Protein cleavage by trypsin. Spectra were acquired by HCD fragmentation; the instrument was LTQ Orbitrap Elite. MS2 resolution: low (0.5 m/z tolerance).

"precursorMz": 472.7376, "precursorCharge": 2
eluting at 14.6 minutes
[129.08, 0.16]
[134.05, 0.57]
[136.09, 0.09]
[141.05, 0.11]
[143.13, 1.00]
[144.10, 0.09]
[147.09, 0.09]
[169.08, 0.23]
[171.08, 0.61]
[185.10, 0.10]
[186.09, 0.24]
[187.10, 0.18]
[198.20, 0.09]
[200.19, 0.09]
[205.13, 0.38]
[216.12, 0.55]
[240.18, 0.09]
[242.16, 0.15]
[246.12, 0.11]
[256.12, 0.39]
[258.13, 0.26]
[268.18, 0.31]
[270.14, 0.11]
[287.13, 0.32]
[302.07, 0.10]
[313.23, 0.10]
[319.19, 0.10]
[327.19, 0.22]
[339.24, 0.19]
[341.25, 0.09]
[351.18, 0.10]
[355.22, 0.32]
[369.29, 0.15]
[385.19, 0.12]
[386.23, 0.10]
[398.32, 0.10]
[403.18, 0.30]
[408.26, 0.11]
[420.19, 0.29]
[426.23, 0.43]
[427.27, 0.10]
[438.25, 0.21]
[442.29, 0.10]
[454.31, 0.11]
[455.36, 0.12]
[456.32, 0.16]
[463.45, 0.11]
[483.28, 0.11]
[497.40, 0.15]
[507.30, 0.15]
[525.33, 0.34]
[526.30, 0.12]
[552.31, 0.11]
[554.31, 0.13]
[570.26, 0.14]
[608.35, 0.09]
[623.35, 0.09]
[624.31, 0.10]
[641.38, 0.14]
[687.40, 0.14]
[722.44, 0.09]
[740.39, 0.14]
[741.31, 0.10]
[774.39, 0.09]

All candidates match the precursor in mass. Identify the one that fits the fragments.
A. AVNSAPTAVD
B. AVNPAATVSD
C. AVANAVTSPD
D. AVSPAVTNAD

AVSPAVTNAD, choice D. How many b and y ions does each candidate match? 4 for A, 3 for B, 6 for C and 12 for D.

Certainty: almost certain
Matched peaks: 134.05 -> y1, 205.13 -> y2, 319.19 -> y3, 420.19 -> y4, 687.40 -> y7, 774.39 -> y8, 171.08 -> b2, 258.13 -> b3, 355.22 -> b4, 426.23 -> b5, 525.33 -> b6, 740.39 -> b8, 302.07 -> y3-NH3, 403.18 -> y4-NH3, 240.18 -> b3-H2O, 408.26 -> b5-H2O, 507.30 -> b6-H2O, 608.35 -> b7-H2O, 722.44 -> b8-H2O, 143.13 -> a2, 327.19 -> a4, 427.27 -> b5 isotope, 526.30 -> b6 isotope